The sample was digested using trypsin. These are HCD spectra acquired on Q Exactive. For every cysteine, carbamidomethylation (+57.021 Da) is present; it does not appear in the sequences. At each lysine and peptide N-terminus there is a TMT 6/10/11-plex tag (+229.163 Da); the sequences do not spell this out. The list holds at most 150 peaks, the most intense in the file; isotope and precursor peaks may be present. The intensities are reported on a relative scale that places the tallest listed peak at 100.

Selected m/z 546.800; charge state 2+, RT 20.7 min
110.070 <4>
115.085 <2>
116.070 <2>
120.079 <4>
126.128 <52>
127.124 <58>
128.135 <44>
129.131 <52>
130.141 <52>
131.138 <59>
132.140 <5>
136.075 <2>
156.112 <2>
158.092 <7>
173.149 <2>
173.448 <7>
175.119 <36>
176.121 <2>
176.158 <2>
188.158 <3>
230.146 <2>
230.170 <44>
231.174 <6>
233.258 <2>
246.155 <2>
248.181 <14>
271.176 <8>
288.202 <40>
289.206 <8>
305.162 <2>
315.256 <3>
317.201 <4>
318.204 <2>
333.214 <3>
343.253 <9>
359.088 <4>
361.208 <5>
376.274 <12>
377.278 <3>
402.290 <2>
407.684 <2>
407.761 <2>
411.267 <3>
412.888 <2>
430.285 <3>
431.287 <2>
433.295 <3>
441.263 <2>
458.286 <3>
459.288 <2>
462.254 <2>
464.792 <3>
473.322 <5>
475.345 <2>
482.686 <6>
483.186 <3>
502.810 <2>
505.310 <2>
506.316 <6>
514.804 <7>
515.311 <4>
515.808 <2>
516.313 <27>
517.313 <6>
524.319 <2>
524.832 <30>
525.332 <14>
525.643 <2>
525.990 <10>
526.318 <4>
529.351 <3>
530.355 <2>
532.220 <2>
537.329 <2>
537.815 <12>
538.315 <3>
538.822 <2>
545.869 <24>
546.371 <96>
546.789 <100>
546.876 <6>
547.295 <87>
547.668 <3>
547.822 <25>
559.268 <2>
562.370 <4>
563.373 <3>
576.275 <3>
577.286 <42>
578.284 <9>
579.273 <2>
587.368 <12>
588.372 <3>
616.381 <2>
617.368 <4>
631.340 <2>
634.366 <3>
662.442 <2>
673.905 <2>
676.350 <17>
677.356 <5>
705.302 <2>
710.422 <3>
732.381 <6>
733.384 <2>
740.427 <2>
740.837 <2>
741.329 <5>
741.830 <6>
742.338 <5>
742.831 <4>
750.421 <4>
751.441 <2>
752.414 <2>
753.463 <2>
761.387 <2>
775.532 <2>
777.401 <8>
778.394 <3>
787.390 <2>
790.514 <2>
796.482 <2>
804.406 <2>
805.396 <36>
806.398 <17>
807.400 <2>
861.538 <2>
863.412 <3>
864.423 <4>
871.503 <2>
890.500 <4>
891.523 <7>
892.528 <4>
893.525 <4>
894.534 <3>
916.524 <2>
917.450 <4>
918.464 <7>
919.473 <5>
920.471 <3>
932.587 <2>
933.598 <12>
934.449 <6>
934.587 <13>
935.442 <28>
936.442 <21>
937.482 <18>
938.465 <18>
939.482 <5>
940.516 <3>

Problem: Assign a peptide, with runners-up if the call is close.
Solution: MTDVELR
Confidence in the match: 0.99

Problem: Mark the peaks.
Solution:
126.13 → tag reporter
127.12 → tag reporter
128.14 → tag reporter
129.13 → tag reporter
130.14 → tag reporter
131.14 → tag reporter
132.14 → tag reporter iso1
158.09 → y1-NH3
175.12 → y1
176.12 → y1 iso1
230.17 → intact tag
231.17 → intact tag iso1
271.18 → y2-NH3
288.20 → y2
289.21 → y2 iso1
333.21 → a1
361.21 → b1
462.25 → b2
516.31 → y4
517.31 → y4 iso1
559.27 → b3-H2O
577.29 → b3
578.28 → b3 iso1
631.34 → y5
676.35 → b4
677.36 → b4 iso1
732.38 → y6
733.38 → y6 iso1
777.40 → a5
787.39 → b5-H2O
805.40 → b5
806.40 → b5 iso1
807.40 → b5 iso2
918.46 → b6
919.47 → b6 iso1
920.47 → b6 iso2

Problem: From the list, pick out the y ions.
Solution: y1, y2, y4, y5 and y6.